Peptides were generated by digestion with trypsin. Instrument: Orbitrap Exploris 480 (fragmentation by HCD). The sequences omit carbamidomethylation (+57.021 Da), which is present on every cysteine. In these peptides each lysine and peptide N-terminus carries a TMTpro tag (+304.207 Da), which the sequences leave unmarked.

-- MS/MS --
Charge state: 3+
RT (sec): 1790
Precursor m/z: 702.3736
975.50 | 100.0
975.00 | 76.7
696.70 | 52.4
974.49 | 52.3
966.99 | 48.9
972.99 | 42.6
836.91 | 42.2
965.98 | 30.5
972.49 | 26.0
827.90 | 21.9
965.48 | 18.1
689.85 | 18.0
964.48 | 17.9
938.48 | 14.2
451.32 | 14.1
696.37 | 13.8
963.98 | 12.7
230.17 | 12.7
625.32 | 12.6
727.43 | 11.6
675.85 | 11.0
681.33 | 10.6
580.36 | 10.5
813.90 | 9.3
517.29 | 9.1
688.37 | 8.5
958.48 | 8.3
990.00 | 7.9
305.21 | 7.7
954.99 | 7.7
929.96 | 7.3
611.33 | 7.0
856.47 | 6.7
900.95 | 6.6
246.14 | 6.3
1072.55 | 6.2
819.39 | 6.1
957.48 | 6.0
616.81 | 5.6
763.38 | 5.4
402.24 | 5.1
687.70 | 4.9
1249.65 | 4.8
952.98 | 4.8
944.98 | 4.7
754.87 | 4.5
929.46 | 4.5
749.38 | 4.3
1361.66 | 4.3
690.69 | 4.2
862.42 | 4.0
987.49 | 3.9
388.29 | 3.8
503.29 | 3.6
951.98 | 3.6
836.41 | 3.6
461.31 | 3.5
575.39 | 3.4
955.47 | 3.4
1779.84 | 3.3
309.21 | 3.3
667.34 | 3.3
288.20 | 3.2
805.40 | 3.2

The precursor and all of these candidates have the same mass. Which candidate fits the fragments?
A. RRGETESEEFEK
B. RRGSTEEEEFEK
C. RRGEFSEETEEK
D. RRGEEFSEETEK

Select A (RRGETESEEFEK). Matched b and y ions stand at 14 for A, 11 for B, 7 for C and 7 for D.

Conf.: 99%
Peaks accounted for: 305.21 [intact tag], 309.21 [b(2)++], 402.24 [b(4)++], 451.32 [y(1)], 461.31 [b(1)], 517.29 [b(6)++], 580.36 [y(2)], 616.81 [b(8)-NH3++], 625.32 [b(8)++], 681.33 [b(9)-NH3++], 689.85 [b(9)++], 696.37 [parent-H2O+++], 696.70 [parent-NH3+++], 727.43 [y(3)], 754.87 [b(10)-NH3++], 763.38 [b(10)++], 813.90 [y(11)-H2O++], 819.39 [b(11)-NH3++], 827.90 [b(11)++], 856.47 [y(4)], 1072.55 [y(6)], 1249.65 [b(8)], 1361.66 [b(9)-NH3]